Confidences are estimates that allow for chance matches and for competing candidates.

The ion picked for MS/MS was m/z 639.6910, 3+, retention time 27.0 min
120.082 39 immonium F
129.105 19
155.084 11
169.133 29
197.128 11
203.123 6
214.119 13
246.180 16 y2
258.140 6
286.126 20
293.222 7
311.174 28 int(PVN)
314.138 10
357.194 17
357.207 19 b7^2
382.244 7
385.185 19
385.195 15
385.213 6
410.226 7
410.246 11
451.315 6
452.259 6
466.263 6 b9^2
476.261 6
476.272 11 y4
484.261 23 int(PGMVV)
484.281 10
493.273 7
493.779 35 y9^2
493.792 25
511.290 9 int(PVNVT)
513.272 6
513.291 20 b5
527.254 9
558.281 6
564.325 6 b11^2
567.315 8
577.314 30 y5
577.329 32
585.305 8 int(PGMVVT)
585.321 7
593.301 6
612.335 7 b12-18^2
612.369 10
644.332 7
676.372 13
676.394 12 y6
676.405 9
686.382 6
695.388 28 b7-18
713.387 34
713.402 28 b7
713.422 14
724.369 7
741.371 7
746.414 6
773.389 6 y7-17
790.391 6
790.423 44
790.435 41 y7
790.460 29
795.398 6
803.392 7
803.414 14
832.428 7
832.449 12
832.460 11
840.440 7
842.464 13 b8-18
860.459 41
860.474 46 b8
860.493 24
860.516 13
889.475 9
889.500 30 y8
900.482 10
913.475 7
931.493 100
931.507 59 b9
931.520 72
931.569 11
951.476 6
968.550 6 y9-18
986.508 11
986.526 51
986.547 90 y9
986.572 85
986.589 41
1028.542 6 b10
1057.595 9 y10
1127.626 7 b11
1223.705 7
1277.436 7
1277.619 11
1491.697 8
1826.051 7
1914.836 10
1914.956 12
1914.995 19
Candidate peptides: {"KPGMVVTFAPVNVTTEVK": "99%"}
PTMs: none | Precursor error: +3.7 ppm | Explained intensity: 35% | Bond coverage: 10 of 17 | Neutral mass: 1916.051 Da | Residues the ladder does not order: K1-V5, V6-T7, T15-E16, V17-K18

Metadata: The sample was taken from Homo sapiens. Recorded for this sample: run type: fraction series; strain: IHW09043; material: HLA-homozygous B lymphoblastoid cells; medium: RPMI with 15% fetal bovine serum and sodium pyruvate; extract: HLA-DQ-bound peptides (SPVL3 antibody affinity eluate); fraction: RP-HPLC fraction 22. The peptides were measured without protease digestion. Mass spectrometer used: TripleTOF 5600.